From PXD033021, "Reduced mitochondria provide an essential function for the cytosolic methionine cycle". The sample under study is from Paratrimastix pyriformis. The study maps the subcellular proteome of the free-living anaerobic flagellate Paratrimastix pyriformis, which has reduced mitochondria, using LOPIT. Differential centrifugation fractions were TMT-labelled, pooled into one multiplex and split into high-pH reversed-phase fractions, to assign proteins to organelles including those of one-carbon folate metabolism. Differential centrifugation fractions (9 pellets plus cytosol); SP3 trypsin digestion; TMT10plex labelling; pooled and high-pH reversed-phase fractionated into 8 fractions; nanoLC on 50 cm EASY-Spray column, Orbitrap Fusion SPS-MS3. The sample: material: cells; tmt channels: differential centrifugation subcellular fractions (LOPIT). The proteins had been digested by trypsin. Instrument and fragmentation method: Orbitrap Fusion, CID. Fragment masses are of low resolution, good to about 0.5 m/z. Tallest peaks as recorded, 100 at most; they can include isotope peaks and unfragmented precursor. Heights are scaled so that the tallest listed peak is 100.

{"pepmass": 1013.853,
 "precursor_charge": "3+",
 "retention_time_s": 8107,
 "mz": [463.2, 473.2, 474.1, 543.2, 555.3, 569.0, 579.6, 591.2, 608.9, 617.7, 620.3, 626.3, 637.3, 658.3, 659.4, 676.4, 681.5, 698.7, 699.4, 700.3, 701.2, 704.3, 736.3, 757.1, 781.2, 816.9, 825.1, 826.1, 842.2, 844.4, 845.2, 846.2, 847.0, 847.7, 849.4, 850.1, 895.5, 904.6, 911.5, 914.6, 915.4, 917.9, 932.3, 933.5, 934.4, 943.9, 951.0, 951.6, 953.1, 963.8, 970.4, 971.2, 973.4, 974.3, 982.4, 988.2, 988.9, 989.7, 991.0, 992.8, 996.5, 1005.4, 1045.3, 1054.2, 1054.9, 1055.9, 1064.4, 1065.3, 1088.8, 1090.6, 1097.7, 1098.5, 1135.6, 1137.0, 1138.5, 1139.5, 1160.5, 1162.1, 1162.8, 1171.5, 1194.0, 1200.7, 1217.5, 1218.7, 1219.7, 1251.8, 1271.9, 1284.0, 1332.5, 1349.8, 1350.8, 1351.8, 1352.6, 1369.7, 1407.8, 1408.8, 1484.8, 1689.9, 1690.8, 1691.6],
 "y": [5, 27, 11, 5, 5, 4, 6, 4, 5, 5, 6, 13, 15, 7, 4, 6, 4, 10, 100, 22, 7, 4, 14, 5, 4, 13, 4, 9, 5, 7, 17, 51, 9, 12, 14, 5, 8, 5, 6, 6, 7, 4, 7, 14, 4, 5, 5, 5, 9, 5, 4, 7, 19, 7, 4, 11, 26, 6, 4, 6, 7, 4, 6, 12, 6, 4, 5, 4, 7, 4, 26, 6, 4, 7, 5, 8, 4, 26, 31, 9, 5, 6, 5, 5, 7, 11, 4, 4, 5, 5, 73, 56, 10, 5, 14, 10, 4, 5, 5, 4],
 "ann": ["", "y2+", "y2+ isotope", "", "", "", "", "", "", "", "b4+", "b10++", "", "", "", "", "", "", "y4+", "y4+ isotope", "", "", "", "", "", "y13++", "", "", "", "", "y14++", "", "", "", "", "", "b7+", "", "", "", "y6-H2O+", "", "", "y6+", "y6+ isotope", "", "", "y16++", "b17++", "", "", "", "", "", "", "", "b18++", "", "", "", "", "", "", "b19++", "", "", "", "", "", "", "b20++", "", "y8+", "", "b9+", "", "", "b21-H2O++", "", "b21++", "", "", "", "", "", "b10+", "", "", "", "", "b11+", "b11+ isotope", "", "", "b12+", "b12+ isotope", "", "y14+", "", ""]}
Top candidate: (tmt)-FATATSSDQLVGPGEDVAMSFPEPK(tmt), almost certain
Formula: C129[13C]8H213N29[15N]2O44S | Intensity explained: 50% | Bond coverage: 12 of 24 | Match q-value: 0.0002 | Protein: VPS13-like middle region domain-containing protein (PAPYR_8520, A0ABQ8UDX8) | Position in protein: 1619-1643 | Taxon: Paratrimastix pyriformis | Neutral mass: 3038.537 Da | Order taken from the database: F1-A4, T5-S7, D8-Q9, P13-V17, P22-E23, P24-K25